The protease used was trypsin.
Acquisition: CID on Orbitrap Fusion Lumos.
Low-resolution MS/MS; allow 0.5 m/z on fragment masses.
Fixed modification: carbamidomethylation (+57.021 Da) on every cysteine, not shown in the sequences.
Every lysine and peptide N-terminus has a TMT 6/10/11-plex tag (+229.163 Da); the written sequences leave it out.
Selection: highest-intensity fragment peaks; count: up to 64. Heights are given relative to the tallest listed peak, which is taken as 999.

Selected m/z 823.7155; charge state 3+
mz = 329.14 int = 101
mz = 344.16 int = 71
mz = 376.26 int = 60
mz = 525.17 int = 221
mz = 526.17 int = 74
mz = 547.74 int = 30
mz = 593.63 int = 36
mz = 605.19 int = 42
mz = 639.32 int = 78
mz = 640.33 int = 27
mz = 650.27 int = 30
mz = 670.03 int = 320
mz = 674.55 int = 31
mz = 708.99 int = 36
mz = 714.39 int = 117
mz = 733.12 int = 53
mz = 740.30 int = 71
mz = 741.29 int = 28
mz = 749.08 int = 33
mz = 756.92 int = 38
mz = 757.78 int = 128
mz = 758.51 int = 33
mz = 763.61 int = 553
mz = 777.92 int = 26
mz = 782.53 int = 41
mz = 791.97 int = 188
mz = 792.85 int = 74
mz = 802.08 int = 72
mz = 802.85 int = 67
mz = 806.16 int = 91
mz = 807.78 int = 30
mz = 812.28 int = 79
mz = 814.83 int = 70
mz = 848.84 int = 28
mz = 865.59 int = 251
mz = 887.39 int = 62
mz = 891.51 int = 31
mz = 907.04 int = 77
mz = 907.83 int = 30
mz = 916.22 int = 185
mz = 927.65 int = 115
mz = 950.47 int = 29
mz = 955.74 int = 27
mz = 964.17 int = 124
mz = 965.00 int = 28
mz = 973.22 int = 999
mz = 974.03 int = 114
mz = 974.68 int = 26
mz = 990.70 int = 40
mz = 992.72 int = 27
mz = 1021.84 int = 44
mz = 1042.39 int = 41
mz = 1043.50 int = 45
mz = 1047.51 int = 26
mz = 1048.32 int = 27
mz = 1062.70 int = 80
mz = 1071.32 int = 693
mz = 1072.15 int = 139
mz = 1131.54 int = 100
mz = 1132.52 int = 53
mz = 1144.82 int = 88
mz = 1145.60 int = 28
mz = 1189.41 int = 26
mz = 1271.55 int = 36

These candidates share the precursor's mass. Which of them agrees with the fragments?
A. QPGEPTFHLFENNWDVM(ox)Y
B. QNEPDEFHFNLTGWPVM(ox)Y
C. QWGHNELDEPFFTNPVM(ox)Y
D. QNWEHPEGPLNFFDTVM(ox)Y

C

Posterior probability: 0.99
Ions assigned: 329.14 is y2 | 525.17 is y4 | 526.17 is y4 isotope | 639.32 is y5 | 640.33 is y5 isotope | 670.03 is b9++ | 740.30 is y6 | 741.29 is y6 isotope | 791.97 is b11++ | 865.59 is b12++ | 887.39 is y7 | 916.22 is b13++ | 973.22 is b14++ | 1071.32 is b16++ | 1131.54 is y9 | 1132.52 is y9 isotope | 1144.82 is b17++